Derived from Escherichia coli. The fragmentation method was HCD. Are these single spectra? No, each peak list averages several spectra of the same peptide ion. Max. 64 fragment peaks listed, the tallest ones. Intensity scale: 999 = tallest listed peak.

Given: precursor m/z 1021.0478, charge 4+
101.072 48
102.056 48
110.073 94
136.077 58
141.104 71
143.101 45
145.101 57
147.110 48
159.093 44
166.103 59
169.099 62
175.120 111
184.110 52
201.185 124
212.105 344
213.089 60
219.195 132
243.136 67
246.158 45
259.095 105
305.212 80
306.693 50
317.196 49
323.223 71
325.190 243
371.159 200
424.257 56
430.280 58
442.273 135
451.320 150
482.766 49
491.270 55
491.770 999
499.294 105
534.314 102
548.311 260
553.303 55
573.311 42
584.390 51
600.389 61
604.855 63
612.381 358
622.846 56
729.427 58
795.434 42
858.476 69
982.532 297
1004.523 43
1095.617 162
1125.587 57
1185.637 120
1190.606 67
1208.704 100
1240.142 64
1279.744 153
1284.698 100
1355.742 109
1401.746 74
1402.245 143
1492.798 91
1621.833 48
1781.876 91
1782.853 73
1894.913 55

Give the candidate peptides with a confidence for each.
  (itraq8)-HGLPASDIIAPNLVELEILC(cam)EHAVNNVEEAVLAAR [99%]

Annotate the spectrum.
175.120: y1
246.158: y2
317.196: y3
430.280: y4
600.389: y6
729.427: y7
858.476: y8
1185.637: y11
1284.698: y12
1355.742: y13
1492.798: y14
1621.833: y15
1781.876: y16
1004.523: y18++
1125.587: y20++
1401.746: y25++
442.273: b1
499.294: b2
612.381: b3
306.693: b3++
982.532: b7
491.770: b7++
1095.617: b8
548.311: b8++
1208.704: b9
604.855: b9++
1279.744: b10
482.766: b7-H2O++
584.390: a3
141.104: internal PA-CO
169.099: internal PA
184.110: internal PN-CO
212.105: internal PN
243.136: internal EL
259.095: internal EE
325.190: internal PNL
371.159: internal PASD
424.257: internal PNLV
553.303: internal PNLVE
102.056: imm(E)
110.073: imm(H)
305.212: cleaved tag
1402.245: y25++ isotope
1782.853: y16 isotope

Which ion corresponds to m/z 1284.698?
At m/z 1284.698: y12, corresponding to the last 12 residues (VNNVEEAVLAAR), charge 1+.

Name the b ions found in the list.
b1, b2, b3, b7, b8, b9 and b10.